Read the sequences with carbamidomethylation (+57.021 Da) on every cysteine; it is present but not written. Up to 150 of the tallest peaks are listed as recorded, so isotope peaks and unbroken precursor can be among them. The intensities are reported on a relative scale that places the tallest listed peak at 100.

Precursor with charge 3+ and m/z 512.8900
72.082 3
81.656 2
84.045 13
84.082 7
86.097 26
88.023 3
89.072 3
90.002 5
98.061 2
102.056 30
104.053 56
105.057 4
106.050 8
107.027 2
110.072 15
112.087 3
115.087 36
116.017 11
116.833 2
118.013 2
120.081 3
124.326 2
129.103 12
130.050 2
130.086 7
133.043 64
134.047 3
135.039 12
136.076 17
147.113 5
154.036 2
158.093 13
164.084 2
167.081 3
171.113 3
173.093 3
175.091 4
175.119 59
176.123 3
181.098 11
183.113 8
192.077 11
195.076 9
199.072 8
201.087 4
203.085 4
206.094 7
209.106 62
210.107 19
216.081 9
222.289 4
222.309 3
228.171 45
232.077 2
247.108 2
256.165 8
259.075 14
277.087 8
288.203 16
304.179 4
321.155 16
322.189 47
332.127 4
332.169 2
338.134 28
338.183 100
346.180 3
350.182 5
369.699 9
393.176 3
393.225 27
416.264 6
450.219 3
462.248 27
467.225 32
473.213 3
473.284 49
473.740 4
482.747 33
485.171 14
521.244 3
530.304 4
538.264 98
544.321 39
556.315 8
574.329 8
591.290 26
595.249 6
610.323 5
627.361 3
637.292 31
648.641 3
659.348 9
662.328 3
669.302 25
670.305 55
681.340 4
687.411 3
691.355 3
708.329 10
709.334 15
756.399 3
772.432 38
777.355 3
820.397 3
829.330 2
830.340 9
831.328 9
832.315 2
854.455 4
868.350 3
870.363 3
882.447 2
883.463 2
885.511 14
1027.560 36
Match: AHIAS(+27.99)EACMAEYR [likely, 70%]
Neutral mass: 1535.648 Da
Ion assignments:
84.05 Imm-E-H2O
86.10 Imm-L/I
102.06 Imm-E
104.05 Imm-M
105.06 Imm-M 13C
110.07 Imm-H
112.09 Imm-R-NH3
133.04 Imm-C(cam)
134.05 Imm-C(cam) 13C
136.08 Imm-Y
158.09 y1-NH3
173.09 int(EA-CO)
175.09 int(MA-CO)
175.12 y1
176.12 y1 13C
201.09 int(EA)
203.09 int(MA)
209.11 b2
210.11 b2 13C
232.08 int(AC)
304.18 b3-H2O
321.16 y2-NH3
322.19 b3
332.13 int(MAE)
338.18 y2
393.23 b4
467.23 y3
521.24 y4-NH3
538.26 y4
637.29 b6
669.30 y5
708.33 b7
829.33 y6
868.35 b8

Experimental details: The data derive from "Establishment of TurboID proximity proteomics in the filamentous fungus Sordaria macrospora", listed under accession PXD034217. The sample under study is from Sordaria macrospora. Protease for the digest: trypsin. What were the spectra measured on? Q Exactive HF. These are deconvoluted peaks, so an ion of higher charge, the precursor included, can appear at its 1+ m/z.